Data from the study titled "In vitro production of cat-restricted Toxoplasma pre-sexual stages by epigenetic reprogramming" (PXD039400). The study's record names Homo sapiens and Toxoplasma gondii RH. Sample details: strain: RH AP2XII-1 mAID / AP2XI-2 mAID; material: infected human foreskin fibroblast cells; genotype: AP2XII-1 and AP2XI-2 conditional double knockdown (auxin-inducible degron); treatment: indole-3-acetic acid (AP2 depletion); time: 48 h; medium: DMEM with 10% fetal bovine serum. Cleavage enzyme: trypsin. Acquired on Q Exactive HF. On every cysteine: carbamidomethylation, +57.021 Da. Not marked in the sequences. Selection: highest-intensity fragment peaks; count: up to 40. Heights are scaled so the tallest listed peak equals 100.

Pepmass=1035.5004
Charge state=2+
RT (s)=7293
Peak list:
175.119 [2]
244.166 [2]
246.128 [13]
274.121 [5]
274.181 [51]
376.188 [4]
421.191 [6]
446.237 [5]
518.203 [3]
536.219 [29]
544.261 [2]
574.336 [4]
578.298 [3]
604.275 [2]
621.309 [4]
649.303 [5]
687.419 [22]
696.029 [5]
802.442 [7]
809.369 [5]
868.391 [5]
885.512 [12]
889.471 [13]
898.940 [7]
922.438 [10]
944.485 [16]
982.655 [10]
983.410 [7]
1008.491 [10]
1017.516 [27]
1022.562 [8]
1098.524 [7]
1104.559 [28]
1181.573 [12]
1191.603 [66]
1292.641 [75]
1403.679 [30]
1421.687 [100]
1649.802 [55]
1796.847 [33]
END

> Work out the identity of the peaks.
y1 +R (175.119) | y4 +GDV (446.237) | y5 +K (574.336) | y6 +L (687.419) | y7 +D (802.442) | y8 +S (889.471) | y9 +Q (1017.516) | y10 +S (1104.559) | y11 +S (1191.603) | y12 +T (1292.641) | y13 +E (1421.687) | y15 +DI (1649.802) | y16 +F (1796.847) | y16++ (898.940) | b2 +CL (274.121) | b3 +F (421.191) | b4 +D (536.219) | b5 +I (649.303) | y13-H2O (1403.679) | b4-H2O (518.203) | a2 (246.128) | a5 (621.309) | int. LFD (376.188)

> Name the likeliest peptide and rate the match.
CLFDIETSSQSDLKGDVR
Confidence: 0.99

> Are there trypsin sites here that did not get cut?
1 in total, after K14.

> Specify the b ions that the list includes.
b2, b3, b4 and b5.

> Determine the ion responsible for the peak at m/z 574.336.
m/z 574.336 is y5: the last 5 residues (KGDVR), charge 1+.